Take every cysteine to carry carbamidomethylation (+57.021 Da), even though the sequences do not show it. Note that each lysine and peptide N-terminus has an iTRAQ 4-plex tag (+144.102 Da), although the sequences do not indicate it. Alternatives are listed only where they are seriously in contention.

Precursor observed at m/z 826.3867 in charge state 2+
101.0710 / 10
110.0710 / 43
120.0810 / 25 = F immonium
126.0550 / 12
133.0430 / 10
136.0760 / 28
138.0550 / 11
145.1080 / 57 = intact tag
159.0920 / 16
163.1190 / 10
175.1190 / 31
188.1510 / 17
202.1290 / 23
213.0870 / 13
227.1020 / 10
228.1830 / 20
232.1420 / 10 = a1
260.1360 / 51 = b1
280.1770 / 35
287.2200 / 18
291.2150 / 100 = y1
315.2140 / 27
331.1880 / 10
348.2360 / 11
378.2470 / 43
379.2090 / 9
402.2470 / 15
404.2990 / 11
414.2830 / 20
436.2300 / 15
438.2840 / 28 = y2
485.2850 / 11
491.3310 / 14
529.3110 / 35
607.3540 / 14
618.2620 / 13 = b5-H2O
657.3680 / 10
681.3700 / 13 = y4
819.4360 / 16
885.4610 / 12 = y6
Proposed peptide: DMSGTMGFNEFK
Conf.: 0.90
Modifications: only the fixed ones
Chemical formula: C66[13C]6H110N16[15N]2O22S2
Monoisotopic mass: 1650.7625 Da
Bond coverage: 5 of 11
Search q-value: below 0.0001
From protein: Sorcin (Sri, Q6P069)
Species: Mus musculus
Neutral mass: 1650.759 Da
Order taken from the database: M2-M6, G7-F8, N9-E10

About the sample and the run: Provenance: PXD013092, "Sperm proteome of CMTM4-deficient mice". Biological source: Mus musculus. Recorded for this sample: material: sperm; itraq mix: Cmtm4 knockout and wild type. The enzyme used for digestion was trypsin. The mass spectrometer was Q Exactive.